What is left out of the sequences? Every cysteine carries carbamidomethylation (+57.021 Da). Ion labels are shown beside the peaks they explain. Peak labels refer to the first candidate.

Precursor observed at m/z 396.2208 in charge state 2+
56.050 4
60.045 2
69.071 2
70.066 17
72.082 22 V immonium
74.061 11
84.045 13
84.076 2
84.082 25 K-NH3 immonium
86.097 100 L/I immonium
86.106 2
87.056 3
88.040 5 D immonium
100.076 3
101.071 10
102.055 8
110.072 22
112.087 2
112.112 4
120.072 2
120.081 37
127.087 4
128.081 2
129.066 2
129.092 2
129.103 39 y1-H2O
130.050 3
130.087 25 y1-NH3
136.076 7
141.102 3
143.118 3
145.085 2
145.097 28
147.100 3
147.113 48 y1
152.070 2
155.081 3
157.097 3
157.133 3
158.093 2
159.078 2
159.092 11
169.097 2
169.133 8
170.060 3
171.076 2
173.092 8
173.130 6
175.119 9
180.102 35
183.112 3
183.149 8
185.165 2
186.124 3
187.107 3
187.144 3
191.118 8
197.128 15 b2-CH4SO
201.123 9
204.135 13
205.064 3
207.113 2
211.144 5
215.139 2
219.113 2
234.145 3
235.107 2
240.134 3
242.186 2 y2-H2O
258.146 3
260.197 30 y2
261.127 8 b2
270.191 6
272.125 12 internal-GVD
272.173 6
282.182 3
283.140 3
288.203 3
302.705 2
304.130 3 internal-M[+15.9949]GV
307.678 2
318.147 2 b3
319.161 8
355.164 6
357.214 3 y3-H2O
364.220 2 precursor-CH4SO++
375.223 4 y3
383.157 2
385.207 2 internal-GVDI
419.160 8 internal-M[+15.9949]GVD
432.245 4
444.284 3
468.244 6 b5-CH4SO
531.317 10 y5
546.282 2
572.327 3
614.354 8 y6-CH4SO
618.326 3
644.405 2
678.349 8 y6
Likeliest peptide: LM[+15.9949]GVDIK
P(correct): 0.98
Mods: oxidation on M2; Calculated mass: 790.4259 Da; Intensity explained: 47%; Protein's organism: Caenorhabditis elegans

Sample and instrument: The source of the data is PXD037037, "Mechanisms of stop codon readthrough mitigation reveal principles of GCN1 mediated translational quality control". The study's record names Caenorhabditis elegans and Homo sapiens. Digest: trypsin. Which instrument and fragmentation? Q Exactive HF and HCD.